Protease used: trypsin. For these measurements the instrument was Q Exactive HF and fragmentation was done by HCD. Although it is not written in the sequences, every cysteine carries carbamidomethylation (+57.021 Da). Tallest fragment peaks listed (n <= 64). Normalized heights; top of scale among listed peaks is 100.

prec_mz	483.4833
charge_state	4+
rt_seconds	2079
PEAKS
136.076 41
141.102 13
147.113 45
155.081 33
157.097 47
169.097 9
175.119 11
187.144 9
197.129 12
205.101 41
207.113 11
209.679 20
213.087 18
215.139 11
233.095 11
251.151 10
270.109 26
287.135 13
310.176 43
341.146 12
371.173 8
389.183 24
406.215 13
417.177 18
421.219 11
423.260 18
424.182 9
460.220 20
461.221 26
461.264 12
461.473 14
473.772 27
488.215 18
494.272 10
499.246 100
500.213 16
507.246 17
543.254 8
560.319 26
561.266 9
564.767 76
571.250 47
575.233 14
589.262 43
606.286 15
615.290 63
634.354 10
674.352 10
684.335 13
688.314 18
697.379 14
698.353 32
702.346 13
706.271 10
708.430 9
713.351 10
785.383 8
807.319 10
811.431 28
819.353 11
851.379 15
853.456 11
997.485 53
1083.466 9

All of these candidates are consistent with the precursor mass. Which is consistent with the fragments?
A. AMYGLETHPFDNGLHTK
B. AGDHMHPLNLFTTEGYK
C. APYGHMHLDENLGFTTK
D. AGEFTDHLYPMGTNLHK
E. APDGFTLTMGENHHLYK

The answer is E.

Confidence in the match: 0.99
Marked peaks:
Imm-Y	136.076
a2+	141.102
y1+	147.113
b2+	169.097
TL-CO internal	187.144
TL-H2O internal	197.129
TM-CO internal	205.101
PD internal	213.087
TL internal	215.139
TM internal	233.095
HL internal	251.151
PDG internal	270.109
y2+	310.176
b4+	341.146
y6++	406.215
PDGF internal	417.177
y3+	423.260
a5+	460.220
b5+	488.215
y8++	499.246
y4+	560.319
a6+	561.266
y9++	564.767
b6-H2O+	571.250
b6+	589.262
y10-H2O++	606.286
y10++	615.290
a7+	674.352
b7-H2O+	684.335
y5+	697.379
b7+	702.346
y12-H2O++	713.351
b8-H2O+	785.383
y8+	997.485